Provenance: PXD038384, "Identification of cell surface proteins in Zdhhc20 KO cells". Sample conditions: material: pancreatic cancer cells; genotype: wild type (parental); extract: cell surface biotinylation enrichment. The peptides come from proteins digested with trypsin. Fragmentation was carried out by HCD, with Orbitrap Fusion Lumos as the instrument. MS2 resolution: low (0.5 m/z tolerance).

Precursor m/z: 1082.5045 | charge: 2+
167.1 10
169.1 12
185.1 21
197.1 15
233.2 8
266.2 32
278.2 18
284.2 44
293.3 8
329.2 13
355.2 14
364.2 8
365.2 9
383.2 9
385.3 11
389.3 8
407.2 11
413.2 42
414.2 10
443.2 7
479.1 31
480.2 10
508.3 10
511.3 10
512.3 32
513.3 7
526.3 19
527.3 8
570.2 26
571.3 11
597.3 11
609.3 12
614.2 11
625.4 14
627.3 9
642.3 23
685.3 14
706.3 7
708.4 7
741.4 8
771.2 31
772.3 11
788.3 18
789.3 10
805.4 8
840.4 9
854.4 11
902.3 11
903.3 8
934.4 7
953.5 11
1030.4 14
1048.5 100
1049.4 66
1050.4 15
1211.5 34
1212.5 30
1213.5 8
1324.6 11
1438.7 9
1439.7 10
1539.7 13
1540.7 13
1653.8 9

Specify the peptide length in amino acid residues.
Residue count: 18.

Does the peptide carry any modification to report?
No, nothing to report.

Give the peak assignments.
mz,ion
169.1,a2
197.1,b2
266.2,b3-H2O
278.2,y2
284.2,b3
355.2,a4
365.2,b4-H2O
383.2,b4
389.3,y3-H2O
407.2,y3
512.3,b5
513.3,b5 iso1
570.2,y4
571.3,y4 iso1
597.3,a6
625.4,b6
685.3,y5
708.4,b7-H2O
771.2,y6-NH3
772.3,y6-NH3 iso1
788.3,y6
789.3,y6 iso1
840.4,b8
934.4,y7-NH3
953.5,b9
1030.4,y8-H2O
1048.5,y8
1049.4,y8 iso1
1211.5,y9
1212.5,y9 iso1
1324.6,y10
1438.7,y11
1539.7,y12
1540.7,y12 iso1

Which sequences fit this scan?
VPSVELTNLYPYCDYEMK (confidence 0.99)

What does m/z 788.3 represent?
The peak at m/z 788.3 belongs to y6, i.e. the last 6 residues (CDYEMK), charge 1+.

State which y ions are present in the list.
y2, y3, y4, y5, y6, y8, y9, y10, y11 and y12.

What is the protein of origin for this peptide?
Integrin beta-4 (Itgb4, A2A863), residues 1180 to 1197.